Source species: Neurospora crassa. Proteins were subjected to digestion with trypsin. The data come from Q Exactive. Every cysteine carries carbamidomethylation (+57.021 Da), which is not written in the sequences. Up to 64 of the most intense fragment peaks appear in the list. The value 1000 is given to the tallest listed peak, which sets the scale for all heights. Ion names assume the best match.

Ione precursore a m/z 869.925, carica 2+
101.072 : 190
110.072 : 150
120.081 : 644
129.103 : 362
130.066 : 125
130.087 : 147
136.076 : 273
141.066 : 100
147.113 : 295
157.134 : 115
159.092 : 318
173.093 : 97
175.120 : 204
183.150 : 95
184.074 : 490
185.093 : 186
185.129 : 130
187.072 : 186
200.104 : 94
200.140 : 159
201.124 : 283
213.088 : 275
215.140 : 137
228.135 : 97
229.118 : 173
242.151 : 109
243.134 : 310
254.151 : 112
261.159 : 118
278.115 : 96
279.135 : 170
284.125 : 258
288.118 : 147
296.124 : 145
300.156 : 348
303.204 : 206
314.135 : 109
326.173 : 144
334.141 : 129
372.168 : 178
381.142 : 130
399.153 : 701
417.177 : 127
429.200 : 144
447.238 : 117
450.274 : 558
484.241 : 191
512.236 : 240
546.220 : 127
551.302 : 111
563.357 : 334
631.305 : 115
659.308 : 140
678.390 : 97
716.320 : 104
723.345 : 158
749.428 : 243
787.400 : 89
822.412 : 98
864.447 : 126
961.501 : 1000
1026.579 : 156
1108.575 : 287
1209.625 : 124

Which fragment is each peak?
147.113 is y1 +K | 303.204 is y3 +GV | 450.274 is y4 +F | 563.357 is y5 +I | 678.390 is y6 +D | 749.428 is y7 +A | 864.447 is y8 +D | 961.501 is y9 +P | 1108.575 is y10 +F | 1209.625 is y11 +T | 187.072 is b2 +AD | 300.156 is b3 +I | 429.200 is b4 +E | 631.305 is b6 +TT | 129.103 is y1-H2O | 130.087 is y1-NH3 | 512.236 is b5-H2O | 284.125 is internal PDA | 399.153 is internal PDAD | 659.308 is internal PDADIF | 120.081 is F immonium

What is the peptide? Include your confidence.
ADIETTFPDADIFGVK, good

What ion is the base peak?
m/z 961.501 is labelled y9, which refers to the last 9 residues (PDADIFGVK), charge 1+.

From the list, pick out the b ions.
b2, b3, b4 and b6.